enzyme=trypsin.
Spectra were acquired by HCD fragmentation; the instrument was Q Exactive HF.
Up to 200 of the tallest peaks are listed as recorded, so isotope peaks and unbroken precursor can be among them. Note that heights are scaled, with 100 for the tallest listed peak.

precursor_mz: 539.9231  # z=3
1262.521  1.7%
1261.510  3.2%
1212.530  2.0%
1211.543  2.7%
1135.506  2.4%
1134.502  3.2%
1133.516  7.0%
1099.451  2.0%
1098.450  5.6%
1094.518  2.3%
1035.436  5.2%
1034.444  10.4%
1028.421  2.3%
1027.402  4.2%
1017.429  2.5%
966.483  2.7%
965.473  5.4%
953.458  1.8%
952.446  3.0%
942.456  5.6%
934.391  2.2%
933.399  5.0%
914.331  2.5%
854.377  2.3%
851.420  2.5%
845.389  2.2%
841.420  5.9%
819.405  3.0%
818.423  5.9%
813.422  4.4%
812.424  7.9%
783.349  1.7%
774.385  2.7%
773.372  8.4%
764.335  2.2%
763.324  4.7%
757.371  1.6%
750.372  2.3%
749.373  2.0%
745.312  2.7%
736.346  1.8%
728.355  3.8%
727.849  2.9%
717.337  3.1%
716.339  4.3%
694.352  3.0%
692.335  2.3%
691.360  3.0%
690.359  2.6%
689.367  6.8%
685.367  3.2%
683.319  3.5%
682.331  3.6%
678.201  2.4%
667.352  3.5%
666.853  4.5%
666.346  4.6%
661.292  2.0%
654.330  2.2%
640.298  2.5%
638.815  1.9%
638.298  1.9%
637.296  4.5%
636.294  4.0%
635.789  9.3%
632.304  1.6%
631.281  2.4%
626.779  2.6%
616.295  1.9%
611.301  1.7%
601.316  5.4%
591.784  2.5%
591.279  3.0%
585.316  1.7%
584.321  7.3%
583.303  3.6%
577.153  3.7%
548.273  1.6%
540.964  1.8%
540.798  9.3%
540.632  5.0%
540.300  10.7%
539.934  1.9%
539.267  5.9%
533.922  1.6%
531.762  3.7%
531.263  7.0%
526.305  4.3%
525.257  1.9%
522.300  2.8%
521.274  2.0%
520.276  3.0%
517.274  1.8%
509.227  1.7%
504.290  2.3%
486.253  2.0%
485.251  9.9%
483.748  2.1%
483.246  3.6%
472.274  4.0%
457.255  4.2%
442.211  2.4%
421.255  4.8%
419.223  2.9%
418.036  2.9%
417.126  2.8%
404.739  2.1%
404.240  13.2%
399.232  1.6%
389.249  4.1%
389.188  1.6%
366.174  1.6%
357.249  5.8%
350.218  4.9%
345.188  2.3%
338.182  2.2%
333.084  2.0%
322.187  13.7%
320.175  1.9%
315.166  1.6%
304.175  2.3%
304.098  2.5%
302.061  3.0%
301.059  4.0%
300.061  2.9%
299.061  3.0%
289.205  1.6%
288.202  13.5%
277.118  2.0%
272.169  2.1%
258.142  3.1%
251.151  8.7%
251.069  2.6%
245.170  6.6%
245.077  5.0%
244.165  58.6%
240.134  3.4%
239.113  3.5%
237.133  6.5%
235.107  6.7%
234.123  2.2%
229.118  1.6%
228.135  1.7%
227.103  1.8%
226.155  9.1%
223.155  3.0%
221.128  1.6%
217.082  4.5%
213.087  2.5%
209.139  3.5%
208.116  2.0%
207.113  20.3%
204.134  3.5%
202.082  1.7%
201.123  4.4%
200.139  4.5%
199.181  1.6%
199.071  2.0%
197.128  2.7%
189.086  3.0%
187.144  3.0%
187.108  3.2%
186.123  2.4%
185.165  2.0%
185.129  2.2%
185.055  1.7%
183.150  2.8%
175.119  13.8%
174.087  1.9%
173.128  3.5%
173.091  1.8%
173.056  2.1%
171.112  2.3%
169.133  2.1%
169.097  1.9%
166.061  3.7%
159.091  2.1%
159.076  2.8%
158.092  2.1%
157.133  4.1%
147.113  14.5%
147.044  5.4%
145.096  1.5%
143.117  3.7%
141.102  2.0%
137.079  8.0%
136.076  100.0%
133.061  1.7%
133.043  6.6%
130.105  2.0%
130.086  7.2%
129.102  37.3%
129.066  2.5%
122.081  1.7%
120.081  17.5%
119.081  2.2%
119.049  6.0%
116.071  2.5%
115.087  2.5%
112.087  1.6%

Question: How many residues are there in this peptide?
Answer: Number of residues: 14.

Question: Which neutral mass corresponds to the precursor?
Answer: 1616.747 Da, which is the difference m/z − 1.00728 multiplied by 3.

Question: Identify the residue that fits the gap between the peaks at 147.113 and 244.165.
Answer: Delta = 97.052; match: proline (P) (residue mass 97.053).

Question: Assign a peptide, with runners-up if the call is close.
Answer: YAIHVTC[Carbamidomethyl]GDEDIPK (almost certain)

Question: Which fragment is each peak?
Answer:
129.102,y_1-H2O
130.086,y_1-NH3
130.105,y_1-H2O isotope
133.043,immonium C(cam)
136.076,immonium Y
137.079,immonium Y isotope
147.113,y_1
157.133,int AI-CO
173.056,int GD
173.128,int VT-CO
185.129,int AI
201.123,int VT
207.113,a_2
208.116,a_2 isotope
209.139,int HV-CO
217.082,int DE-CO
223.155,int IH-CO
226.155,y_2-H2O
229.118,int DI
234.123,b_4-H2O++
235.107,b_2
237.133,int HV
244.165,y_2
245.077,int DE
245.170,y_2 isotope
251.151,int IH
322.187,int AIH
333.084,int C[Carbamidomethyl]GD
338.182,int HVT
350.218,int IHV
357.249,y_3
417.126,int GDED
421.255,int AIHV
457.255,a_4
472.274,y_4
485.251,b_4
486.253,b_4 isotope
509.227,b_9++
533.922,prec-H2O+++
583.303,y_5-H2O
584.321,b_5
601.316,y_5
626.779,y_11-H2O++
635.789,y_11++
636.294,y_11++ isotope
683.319,y_12-H2O++
685.367,b_6
692.335,y_12++
716.339,y_6
717.337,y_6 isotope
727.849,y_13++
728.355,y_13++ isotope
773.372,y_7
845.389,b_7
933.399,y_8
1017.429,b_9
1034.444,y_9
1133.516,y_10
1261.510,b_11
1262.521,b_11 isotope

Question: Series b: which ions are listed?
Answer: b2, b4, b5, b6, b7, b9 and b11.

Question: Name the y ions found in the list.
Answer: y1, y2, y3, y4, y5, y6, y7, y8, y9, y10, y11, y12 and y13.